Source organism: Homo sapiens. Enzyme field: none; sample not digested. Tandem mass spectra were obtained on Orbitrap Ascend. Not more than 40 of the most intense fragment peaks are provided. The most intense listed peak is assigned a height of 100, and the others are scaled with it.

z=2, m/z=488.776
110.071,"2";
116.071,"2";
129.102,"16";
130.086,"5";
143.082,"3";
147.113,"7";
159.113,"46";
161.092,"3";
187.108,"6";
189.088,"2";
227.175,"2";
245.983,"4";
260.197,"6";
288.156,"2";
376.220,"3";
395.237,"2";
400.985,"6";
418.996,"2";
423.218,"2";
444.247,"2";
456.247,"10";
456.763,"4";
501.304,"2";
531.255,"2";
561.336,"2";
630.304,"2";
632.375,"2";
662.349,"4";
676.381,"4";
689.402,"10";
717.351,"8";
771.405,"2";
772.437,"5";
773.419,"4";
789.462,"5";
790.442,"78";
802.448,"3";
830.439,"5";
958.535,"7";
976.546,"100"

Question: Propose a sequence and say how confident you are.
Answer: SVTGSREIK (prob. 0.99)

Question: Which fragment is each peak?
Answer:
129.102	y1-H2O
130.086	y1-NH3
147.113	y1
159.113	a2
187.108	b2
260.197	y2
288.156	b3
632.375	y5
689.402	y6
717.351	b7
772.437	y7-H2O
773.419	y7-NH3
790.442	y7
802.448	a8
830.439	b8
976.546	precursor

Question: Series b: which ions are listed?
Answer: b2, b3, b7 and b8.

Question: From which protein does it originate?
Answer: SH3 domain-binding glutamic acid-rich-like protein 3 (SH3BGRL3, Q9H299), residues 10 to 18.

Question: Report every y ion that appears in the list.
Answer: y1, y2, y5, y6 and y7.